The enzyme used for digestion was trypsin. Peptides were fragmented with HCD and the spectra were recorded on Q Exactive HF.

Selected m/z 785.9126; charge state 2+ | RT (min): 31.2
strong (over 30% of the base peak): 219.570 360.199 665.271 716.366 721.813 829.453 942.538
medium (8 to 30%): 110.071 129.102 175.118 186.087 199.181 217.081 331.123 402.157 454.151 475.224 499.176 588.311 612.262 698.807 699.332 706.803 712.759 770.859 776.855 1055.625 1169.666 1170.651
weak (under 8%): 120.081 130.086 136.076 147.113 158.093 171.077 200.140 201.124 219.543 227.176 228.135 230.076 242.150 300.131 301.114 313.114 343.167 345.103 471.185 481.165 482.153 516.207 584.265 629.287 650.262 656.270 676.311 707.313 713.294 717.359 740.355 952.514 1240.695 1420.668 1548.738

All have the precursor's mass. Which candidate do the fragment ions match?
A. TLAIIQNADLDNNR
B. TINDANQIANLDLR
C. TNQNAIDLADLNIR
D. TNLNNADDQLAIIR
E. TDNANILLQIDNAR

E, sequence TDNANILLQIDNAR.

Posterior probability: 0.99
Fragment ions: {"942.538": "y8", "829.453": "y7", "360.199": "y3", "716.366": "y6", "1169.666": "y10", "1055.625": "y9", "588.311": "y5", "217.081": "b2", "175.118": "y1", "331.123": "b3", "186.087": "int. NA", "499.176": "b5-NH3", "475.224": "y4", "612.262": "b6-NH3", "402.157": "b4", "699.332": "y6-NH3", "199.181": "int. IL-CO", "1240.695": "y11", "228.135": "int. NI", "230.076": "int. DN", "301.114": "int. DNA", "629.287": "b6", "300.131": "int. NAN", "516.207": "b5", "158.093": "y1-NH3", "343.167": "y3-NH3", "200.140": "int. NI-CO", "313.114": "b3-H2O", "227.176": "int. IL", "242.150": "int. LQ"}